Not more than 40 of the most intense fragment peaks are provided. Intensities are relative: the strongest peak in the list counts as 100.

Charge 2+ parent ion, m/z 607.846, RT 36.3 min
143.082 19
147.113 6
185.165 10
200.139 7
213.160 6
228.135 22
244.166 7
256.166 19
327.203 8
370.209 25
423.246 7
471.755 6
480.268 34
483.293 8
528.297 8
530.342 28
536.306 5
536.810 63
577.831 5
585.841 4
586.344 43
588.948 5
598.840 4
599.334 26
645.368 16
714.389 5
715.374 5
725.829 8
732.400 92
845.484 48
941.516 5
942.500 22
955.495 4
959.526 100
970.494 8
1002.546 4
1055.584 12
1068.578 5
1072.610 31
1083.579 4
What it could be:
  [+43.0058]-VINLSDNRLK (0.75)
Annotated peaks:
147.11,y1
530.34,y4
645.37,y5
732.40,y6
845.48,y7
423.25,y7^2
959.53,y8
480.27,y8^2
1072.61,y9
536.81,y9^2
143.08,b1
256.17,b2
370.21,b3
483.29,b4
955.50,b8
1068.58,b9
714.39,y6-18
715.37,y6-17
941.52,y8-18
942.50,y8-17
471.76,y8-17^2
1055.58,y9-17
528.30,y9-17^2
598.84,prec-18^2
599.33,prec-17^2
200.14,internal IN-28
228.14,internal IN

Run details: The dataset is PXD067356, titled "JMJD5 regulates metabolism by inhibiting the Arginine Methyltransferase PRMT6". Organisms in this study: Homo sapiens and Mus musculus. Conditions of this sample: genotype: JMJD5 catalytically dead mutant. Protease: trypsin. The mass spectrometer used was Orbitrap Fusion Lumos, with HCD as the fragmentation method.